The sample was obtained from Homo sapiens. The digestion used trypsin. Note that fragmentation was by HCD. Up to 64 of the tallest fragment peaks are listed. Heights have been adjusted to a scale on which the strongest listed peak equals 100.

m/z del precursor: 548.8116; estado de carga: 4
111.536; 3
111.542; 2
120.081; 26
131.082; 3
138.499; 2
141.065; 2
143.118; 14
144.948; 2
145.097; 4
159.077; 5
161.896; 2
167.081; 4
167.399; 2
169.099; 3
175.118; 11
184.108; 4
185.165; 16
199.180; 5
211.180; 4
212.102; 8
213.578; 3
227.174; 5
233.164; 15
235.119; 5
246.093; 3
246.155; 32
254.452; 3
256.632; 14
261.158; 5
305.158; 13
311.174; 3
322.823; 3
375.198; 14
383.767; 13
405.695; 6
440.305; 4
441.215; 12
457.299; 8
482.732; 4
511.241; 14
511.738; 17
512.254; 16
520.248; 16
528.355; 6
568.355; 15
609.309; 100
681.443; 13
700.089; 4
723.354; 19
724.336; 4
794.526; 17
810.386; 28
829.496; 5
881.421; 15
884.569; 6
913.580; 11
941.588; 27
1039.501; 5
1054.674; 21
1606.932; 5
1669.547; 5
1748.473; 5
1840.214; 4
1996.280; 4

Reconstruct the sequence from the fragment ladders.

Precursor: m/z 548.8116; charge: 4+; neutral mass: 2191.217 Da.

y series, reading in from the C-terminus, initial value water plus a proton (19.018):
y1 175.118: +156.100 = R
y2 246.155: +71.037 = A
y3 375.198: +129.043 = E
y4 512.254: +137.056 = H
y5 609.309: +97.055 = P
y6 723.354: +114.045 = N
y7 810.386: +87.032 = S
y8 881.421: +71.035 = A
y10 1039.501: +158.080 = maybe A + S, or G + T; order not shown
Remaining mass between the last y ion and MH+: 1152.72 = a gap, left open

The b series goes from the N-terminus, and its starting value is a proton (1.007):
b ion 568.355: +567.348 = a gap, left open
b ion 681.443: +113.088 = L/I
b ion 794.526: +113.083 = L/I
b ion 941.588: +147.062 = F
b ion 1054.674: +113.086 = L/I

From b 1054.674, y 1039.501 and the neutral mass: 99.06 = V

These steps get as far as {567.348}LLFLV{158.080}ASNPHEAR, leaving the gaps open. L stands for leucine or isoleucine, which have the same mass.

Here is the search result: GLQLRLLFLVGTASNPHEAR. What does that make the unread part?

- GLQLR: calculated 567.349, observed 567.348
- GT: calculated 158.069, observed 158.080
Peptide mass: 2191.223 Da (calculated).

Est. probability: 99%
Annotation: Imm-F (120.081), internal GT-CO (131.082), internal GT-H2O (141.065), a_2 (143.118), internal GT (159.077), y_1 (175.118), internal NP-CO (184.108), internal LL-CO (199.180), internal NP (212.102), internal LL (227.174), internal LF-CO (233.164), internal PH (235.119), y_2 (246.155), y_4 2+ (256.632), internal LF (261.158), y_5 2+ (305.158), y_3 (375.198), y_7 2+ (405.695), y_8 2+ (441.215), y_9-H2O 2+ (482.732), y_10-H2O 2+ (511.241), y_10-NH3 2+ (511.738), y_4 (512.254), y_10 2+ (520.248), b_5 (568.355), y_5 (609.309), b_6 (681.443), y_6 (723.354), b_7 (794.526), y_7 (810.386), y_8 (881.421), b_8 (941.588), y_10 (1039.501), b_9 (1054.674)